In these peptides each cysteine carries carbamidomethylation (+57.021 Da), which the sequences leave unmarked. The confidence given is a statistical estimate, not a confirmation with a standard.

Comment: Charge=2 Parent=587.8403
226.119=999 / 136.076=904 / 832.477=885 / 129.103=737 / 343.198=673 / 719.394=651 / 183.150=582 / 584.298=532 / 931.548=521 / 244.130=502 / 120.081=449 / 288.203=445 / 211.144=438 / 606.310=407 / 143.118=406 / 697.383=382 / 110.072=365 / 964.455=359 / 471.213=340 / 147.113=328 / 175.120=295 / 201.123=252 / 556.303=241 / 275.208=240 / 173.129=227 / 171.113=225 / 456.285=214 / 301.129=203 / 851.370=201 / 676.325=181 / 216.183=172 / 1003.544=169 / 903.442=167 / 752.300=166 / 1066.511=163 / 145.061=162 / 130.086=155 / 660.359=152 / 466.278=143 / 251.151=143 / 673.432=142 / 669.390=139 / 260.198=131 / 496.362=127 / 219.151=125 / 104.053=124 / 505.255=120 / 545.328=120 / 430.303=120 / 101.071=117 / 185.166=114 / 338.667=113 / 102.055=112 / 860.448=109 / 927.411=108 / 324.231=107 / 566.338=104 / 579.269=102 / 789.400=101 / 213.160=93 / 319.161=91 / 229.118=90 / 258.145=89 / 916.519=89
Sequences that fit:
#1 (+43.01)-TVVLLTDDKK 85%
Modified residues: carbamylation on the N-terminus; Calculated monoisotopic mass: 1173.6605 Da; Bonds covered: 7 of 9; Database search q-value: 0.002; Protein: Mucin-2 (Muc2, Q80Z19); Residues: 444-453; Organism: Mus musculus; Precursor neutral mass: 1173.666 Da; Order not fixed by the main ion series: T6-D8
What each peak is:
226.119=999 [b2-H2O] / 136.076=904 [?] / 832.477=885 [y7] / 129.103=737 [y1-H2O] / 343.198=673 [b3] / 719.394=651 [y6] / 183.150=582 [?] / 584.298=532 [?] / 931.548=521 [y8] / 244.130=502 [b2] / 120.081=449 [?] / 288.203=445 [?] / 211.144=438 [?] / 606.310=407 [y5] / 143.118=406 [?] / 697.383=382 [?] / 110.072=365 [?] / 964.455=359 [?] / 471.213=340 [?] / 147.113=328 [y1] / 175.120=295 [?] / 201.123=252 [?] / 556.303=241 [?] / 275.208=240 [y2] / 173.129=227 [?] / 171.113=225 [?] / 456.285=214 [b4] / 301.129=203 [?] / 851.370=201 [?] / 676.325=181 [?] / 216.183=172 [?] / 1003.544=169 [?] / 903.442=167 [?] / 752.300=166 [?] / 1066.511=163 [?] / 145.061=162 [b1] / 130.086=155 [y1-NH3] / 660.359=152 [?] / 466.278=143 [y8++] / 251.151=143 [?] / 673.432=142 [?] / 669.390=139 [?] / 260.198=131 [?] / 496.362=127 [?] / 219.151=125 [?] / 104.053=124 [?] / 505.255=120 [?] / 545.328=120 [?] / 430.303=120 [?] / 101.071=117 [?] / 185.166=114 [?] / 338.667=113 [?] / 102.055=112 [?] / 860.448=109 [?] / 927.411=108 [?] / 324.231=107 [?] / 566.338=104 [?] / 579.269=102 [?] / 789.400=101 [?] / 213.160=93 [?] / 319.161=91 [?] / 229.118=90 [?] / 258.145=89 [?] / 916.519=89 [?]

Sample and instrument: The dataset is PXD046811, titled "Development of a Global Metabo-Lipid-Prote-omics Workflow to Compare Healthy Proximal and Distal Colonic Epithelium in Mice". In terms of species, the sample is from Mus musculus. Experimental condition: genotype: wild type; health: healthy. enzyme=trypsin. The fragmentation method was HCD, and the measurements were made on Q Exactive HF-X.